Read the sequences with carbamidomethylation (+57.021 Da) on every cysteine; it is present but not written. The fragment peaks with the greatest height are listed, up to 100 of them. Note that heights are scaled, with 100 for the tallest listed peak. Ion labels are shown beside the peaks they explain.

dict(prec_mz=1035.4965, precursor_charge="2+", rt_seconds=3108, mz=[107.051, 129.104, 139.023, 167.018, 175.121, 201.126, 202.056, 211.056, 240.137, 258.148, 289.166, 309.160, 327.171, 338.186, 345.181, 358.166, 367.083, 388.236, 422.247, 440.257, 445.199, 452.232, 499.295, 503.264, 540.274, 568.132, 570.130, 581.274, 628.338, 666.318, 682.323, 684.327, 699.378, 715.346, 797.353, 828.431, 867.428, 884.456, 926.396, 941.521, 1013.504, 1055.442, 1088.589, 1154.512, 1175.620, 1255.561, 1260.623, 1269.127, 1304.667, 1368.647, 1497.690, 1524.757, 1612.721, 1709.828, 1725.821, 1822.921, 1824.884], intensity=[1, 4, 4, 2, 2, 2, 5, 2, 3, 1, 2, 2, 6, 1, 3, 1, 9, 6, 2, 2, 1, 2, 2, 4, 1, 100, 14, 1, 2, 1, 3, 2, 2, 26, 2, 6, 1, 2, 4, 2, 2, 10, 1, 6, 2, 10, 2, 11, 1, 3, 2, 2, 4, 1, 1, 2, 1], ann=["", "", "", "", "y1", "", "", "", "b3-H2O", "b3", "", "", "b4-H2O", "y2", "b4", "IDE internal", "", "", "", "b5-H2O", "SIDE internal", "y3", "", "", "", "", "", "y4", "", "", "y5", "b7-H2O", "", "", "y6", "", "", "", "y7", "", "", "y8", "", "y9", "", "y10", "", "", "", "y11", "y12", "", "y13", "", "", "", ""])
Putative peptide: GSISIDELTVEEDTENYR, almost certain
Theoretical neutral mass: 2068.9437 Da | Share of listed intensity explained: 23% | Bonds covered: 15 of 17 | Protein match: ABC transporter ATP-binding protein (CKN69_08440, A0A7Z8G547) | Taxon: Carnobacterium divergens | Order not fixed by the main ion series: G1-I3

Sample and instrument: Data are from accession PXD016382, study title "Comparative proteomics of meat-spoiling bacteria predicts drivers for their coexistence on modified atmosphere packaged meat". Recorded for this sample: material: bacterial cells; medium: meat simulation medium; time: exponential growth phase. Enzyme used for proteolysis: trypsin. Which instrument and fragmentation? Q Exactive HF-X and HCD.